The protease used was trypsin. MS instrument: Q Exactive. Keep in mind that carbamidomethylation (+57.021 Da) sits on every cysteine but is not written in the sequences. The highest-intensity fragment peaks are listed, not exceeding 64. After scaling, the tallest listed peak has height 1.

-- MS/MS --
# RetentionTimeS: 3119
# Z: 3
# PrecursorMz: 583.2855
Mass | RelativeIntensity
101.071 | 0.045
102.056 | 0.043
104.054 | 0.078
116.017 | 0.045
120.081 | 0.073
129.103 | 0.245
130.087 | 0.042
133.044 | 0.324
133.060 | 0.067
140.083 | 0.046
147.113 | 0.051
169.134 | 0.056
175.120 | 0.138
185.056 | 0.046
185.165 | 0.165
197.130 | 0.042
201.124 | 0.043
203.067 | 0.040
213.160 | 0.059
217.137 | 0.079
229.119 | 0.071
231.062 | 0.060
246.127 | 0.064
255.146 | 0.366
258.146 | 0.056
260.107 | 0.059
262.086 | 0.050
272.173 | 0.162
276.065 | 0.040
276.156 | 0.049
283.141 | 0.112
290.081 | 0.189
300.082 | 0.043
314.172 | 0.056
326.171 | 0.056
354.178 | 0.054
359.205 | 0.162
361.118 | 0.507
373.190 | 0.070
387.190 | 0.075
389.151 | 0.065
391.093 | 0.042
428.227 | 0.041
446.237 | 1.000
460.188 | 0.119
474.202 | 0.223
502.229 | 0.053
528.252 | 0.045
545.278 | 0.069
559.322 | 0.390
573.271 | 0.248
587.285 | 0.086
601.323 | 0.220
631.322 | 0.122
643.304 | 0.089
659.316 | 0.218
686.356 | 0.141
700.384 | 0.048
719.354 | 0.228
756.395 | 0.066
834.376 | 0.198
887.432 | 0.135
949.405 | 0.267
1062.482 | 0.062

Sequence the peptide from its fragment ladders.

The neutral mass is 1746.835 Da for the 3+ precursor at m/z 583.2855.

y series (read from the C-terminus; start 19.018, water plus a proton):
y1 175.120: +156.102 = R
y2 272.173: +97.053 = P
y3 359.205: +87.032 = S
y4 446.237: +87.032 = S
y5 559.322: +113.085 = L/I
y6 719.354: +160.032 = C(+57.02)
y7 834.376: +115.022 = D
y8 949.405: +115.029 = D
y9 1062.482: +113.077 = L/I
Going from the last y ion to the whole peptide (MH+): 685.36 = a gap (residues unknown)

b series (read from the N-terminus; start 1.007, a proton):
b2 213.160: +212.153 = perhaps L/I + V (order unknown)
b3 373.190: +160.030 = C(+57.02)
b4 502.229: +129.039 = E
b5 573.271: +71.042 = A
b6 686.356: +113.085 = L/I

What the steps support is [212.153]CEALLDDCLSSPR; they leave the rest open. Mass does not tell L from I, so L stands for either.

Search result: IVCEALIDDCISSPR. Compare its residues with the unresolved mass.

212.153 Da is IV, whose residues add up to 212.152.
Its calculated mass is 1746.828 Da, and the precursor gives 1746.835.

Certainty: secure, 99%
Peak identities:
175.120: y1
272.173: y2
359.205: y3
446.237: y4
559.322: y5
719.354: y6
834.376: y7
949.405: y8
1062.482: y9
213.160: b2
373.190: b3
502.229: b4
573.271: b5
686.356: b6
255.146: y2-NH3
428.227: y4-H2O
185.165: a2
545.278: a5
201.124: internal-IS
203.067: internal-DD-CO
229.119: internal-ID
231.062: internal-DD
260.107: internal-VC
262.086: internal-CE-CO
276.065: internal-DC
290.081: internal-CE
314.172: internal-EAL
361.118: internal-CEA
389.151: internal-VCE
391.093: internal-DDC
460.188: internal-VCEA
474.202: internal-CEAL
102.056: immonium E
133.044: immonium C(cam)